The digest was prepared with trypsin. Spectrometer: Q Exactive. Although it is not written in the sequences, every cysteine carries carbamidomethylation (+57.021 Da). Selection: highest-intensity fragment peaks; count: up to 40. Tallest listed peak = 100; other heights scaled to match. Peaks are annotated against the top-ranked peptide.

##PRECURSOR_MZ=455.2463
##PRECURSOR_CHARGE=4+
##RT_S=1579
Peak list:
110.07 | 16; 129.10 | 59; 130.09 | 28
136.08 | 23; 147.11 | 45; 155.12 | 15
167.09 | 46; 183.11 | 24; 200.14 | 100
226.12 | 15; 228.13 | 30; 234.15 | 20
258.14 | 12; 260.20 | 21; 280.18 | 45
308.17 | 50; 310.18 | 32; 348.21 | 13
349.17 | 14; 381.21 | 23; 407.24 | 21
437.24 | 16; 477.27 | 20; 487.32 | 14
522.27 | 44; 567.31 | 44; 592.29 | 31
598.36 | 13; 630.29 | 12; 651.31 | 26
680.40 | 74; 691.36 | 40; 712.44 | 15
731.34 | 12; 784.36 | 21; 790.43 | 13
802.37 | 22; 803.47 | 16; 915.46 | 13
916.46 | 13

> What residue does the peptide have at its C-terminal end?
Lysine (K).

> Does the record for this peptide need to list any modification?
No modifications to list.

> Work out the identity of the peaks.
147.11 y1, 234.15 y2, 349.17 y3, 477.27 y4, 592.29 y5, 691.36 y6, 790.43 y7, 630.29 b5, 915.46 b8, 129.10 y1-18, 130.09 y1-17, 183.11 b2-18, 110.07 H immonium, 136.08 Y immonium, 916.46 b8 isotope

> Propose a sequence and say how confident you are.
ISEYHLTALVVDKDSK
Estimated confidence: 0.99